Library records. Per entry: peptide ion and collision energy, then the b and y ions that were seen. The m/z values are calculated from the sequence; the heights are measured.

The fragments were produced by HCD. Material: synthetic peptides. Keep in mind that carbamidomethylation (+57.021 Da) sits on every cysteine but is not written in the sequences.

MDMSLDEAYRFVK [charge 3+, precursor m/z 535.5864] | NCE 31
147.1128 100 y1
197.1284 7 y3++
246.1812 24 y2
247.0747 44 b2
456.7505 6 y7++
514.2640 16 y8++
570.8060 24 y9++
614.3220 49 y10++
679.8423 75 y11++
712.4141 21 y5
737.3558 81 y12++
783.4512 25 y6
912.4938 19 y7
1027.5208 35 y8
1227.6368 6 y10

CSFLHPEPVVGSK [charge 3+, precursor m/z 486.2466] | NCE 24
147.1128 9 y1
195.6210 2 y4++
234.1448 5 y2
248.0699 22 b2
291.1663 13 y3
293.6816 12 y6++
323.1443 13 b5++
371.6707 1 b6++
390.2347 21 y4
395.1384 11 b3
406.7292 100 y8++
436.1920 29 b7++
475.2587 43 y9++
484.7184 6 b8++
489.3031 4 y5
508.2224 8 b4
531.8007 28 y10++
534.2526 6 b9++
583.7868 2 b10++
586.3559 76 y6
605.3350 94 y11++
612.2975 2 b11++
645.2814 32 b5
648.8510 88 y12++
655.8135 1 b12++
715.3985 5 y7
812.4512 57 y8
871.3767 2 b7
949.5101 3 y9
1067.4979 3 b9
1166.5663 1 b10
1223.5878 1 b11

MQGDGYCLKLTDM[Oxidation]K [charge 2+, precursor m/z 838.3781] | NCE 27
147.1128 12 y1
260.1064 76 b2
294.1482 100 y2
317.1278 13 b3
409.1751 21 y3
432.1548 26 b4
510.2228 30 y4
622.8043 22 y10++
623.3069 44 y5
652.2396 7 b6
680.3178 8 y11++
708.8285 36 y12++
751.4019 22 y6
765.3253 8 b13++
772.8578 26 y13++
864.4859 21 y7
925.3542 9 b8
1024.5166 31 y8
1053.4492 10 b9
1166.5333 21 b10
1187.5798 8 y9
1244.6013 34 y10
1267.5809 9 b11
1359.6283 7 y11
1382.6079 49 b12
1416.6498 62 y12
1529.6433 5 b13

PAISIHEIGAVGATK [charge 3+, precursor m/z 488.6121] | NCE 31
147.1128 22 y1
169.0972 64 b2
248.1605 27 y2
282.1812 11 b3
302.1767 1 y7++
310.1818 75 b6++
319.1976 8 y3
369.2133 16 b4
374.7030 100 b7++
376.2191 29 y4
431.2451 9 b8++
459.7558 15 b9++
475.2875 17 y5
482.2973 10 b5
491.7694 66 y10++
495.2744 13 b10++
544.8086 3 b11++
546.3246 11 y6
548.3115 15 y11++
573.3193 8 b12++
591.8275 40 y12++
603.3461 81 y7
619.3562 9 b6
648.3695 67 y13++
683.8881 85 y14++
716.4301 54 y8
748.3988 9 b7
845.4727 42 y9
918.5043 3 b9
982.5316 15 y10
989.5414 6 b10
1095.6157 2 y11
1145.6313 2 b12
1182.6477 3 y12

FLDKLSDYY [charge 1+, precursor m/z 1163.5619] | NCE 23
261.1598 2 b2
376.1867 5 b3
504.2816 20 b4
617.3657 44 b5
660.2875 2 y5
704.3978 23 b6
788.3825 10 y6
819.4247 64 b7
903.4094 12 y7
982.4880 100 b8
1016.4935 1 y8

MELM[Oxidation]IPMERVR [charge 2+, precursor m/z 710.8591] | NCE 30
175.1190 80 y1
261.0904 62 b2
274.1874 9 y2
374.1744 39 b3
394.2158 17 y6++
430.2885 16 y3
521.2098 50 b4
580.8176 71 y9++
787.4243 100 y6

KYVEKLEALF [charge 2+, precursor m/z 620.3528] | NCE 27
166.0863 95 y1
279.1703 49 y2
292.1656 20 b2
391.2340 25 b3
445.7527 10 b7++
481.2713 39 b8++
520.2766 34 b4
537.8134 100 b9++
648.3715 14 b5
720.4291 11 y6
761.4556 17 b6
849.4716 20 y7
890.4982 26 b7
948.5400 59 y8
961.5353 47 b8
1074.6194 31 b9
1111.6034 66 y9

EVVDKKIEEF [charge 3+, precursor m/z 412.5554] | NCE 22
166.0863 100 y1
229.1183 6 b2
397.2263 8 y6++
454.7398 20 y7++
471.2687 4 b8++
504.2740 63 y8++
535.7900 7 b9++
553.8082 6 y9++
793.4454 5 y6

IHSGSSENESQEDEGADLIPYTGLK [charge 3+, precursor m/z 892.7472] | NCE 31
147.1128 7 y1
251.1503 13 b2
260.1969 2 y2
317.2183 9 y3
338.1823 3 b3
339.6947 3 y6++
418.2660 13 y4
471.2016 4 b9++
482.2358 2 b5
514.7176 2 b10++
569.2678 3 b6
581.3293 5 y5
678.3821 100 y6
698.3104 9 b7
700.7817 2 b13++
791.4662 15 y7
812.3533 9 b8
886.8457 4 b17++
904.5502 7 y8
941.3959 17 b9
943.3878 5 b18++
1019.5771 11 y9
1028.4280 6 b10
1090.6143 6 y10
1147.6357 10 y11
1156.4866 6 b11
1285.5292 5 b12
1391.7053 3 y13
1400.5560 3 b13

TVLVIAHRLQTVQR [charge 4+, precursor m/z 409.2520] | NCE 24
175.1190 2 y1
201.1234 14 b2
303.1775 1 y2
314.2074 1 b3
346.5370 3 y8+++
370.2160 3 y9+++
402.2459 2 y3
407.9107 23 y10+++
413.2758 1 b4
440.9335 15 y11+++
450.7723 3 y7++
478.6282 57 y12+++
503.2936 1 y4
511.6510 8 y13+++
519.3018 20 y8++
554.8203 46 y9++
611.3624 100 y10++
660.8966 21 y11++
717.4386 2 y12++
744.4363 1 y6

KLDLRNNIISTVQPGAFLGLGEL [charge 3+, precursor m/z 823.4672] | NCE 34
132.1019 46 y1
261.1445 15 y2
318.1660 21 y3
357.2133 5 b3
427.7458 7 b7++
431.2500 7 y4
484.2878 24 b8++
488.2715 15 y5
540.8298 13 b9++
584.3458 8 b10++
634.8697 18 b11++
684.4039 32 b12++
748.4240 100 y7
748.4332 100 b13++
825.4703 17 b15++
854.4843 9 b7
860.9888 54 b16++
934.5231 28 b17++
967.5684 11 b8
973.5353 27 y10
991.0651 9 b18++
1019.5758 24 b19++
1080.6523 11 b9
1170.6498 6 y22++
1367.8005 9 b12
1495.8591 7 b13

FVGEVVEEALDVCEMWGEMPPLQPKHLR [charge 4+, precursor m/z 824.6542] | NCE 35
175.1190 24 y1
247.1441 14 b2
288.2030 7 y2
304.1656 8 b3
425.2619 5 y3
494.8062 11 y8++
532.2766 9 b5
543.3326 100 y9++
608.8528 7 y10++
631.3450 11 b6
650.4097 26 y5
673.3741 8 y11++
701.8848 25 y12++
778.4683 12 y6
794.9245 13 y13++
860.4447 8 y14++
889.4302 12 b8
960.4673 12 b9
988.6050 15 y8
1073.5514 11 b10
1085.6578 35 y9
1188.5782 9 b11

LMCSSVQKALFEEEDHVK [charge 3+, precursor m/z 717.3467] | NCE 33
147.1128 52 y1
245.1318 48 b2
246.1812 18 y2
383.2401 54 y3
405.1625 19 b3
498.2671 23 y4
503.2464 13 b9++
627.3097 19 y5
672.8433 23 y11++
756.3522 45 y6
786.4069 18 y13++
829.9229 17 y14++
873.4388 44 y15++
885.3948 51 y7
934.4485 10 b8
953.4542 100 y16++
1018.9744 21 y17++
1032.4633 93 y8
1145.5474 58 y9
1216.5845 75 y10
1344.6794 25 y11

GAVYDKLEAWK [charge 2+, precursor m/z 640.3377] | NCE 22
129.0659 5 b2
147.1128 41 y1
228.1343 60 b3
333.1921 23 y2
391.1976 8 b4
404.2292 34 y3
506.2245 20 b5
526.7742 92 y8++
533.2719 14 y4
567.2849 5 b10++
576.3084 100 y9++
611.8270 12 y10++
634.3195 6 b6
646.3559 23 y5
747.4036 15 b7
774.4509 39 y6
876.4462 32 b8
889.4778 57 y7
947.4833 35 b9
1052.5411 80 y8
1133.5626 36 b10
1151.6095 9 y9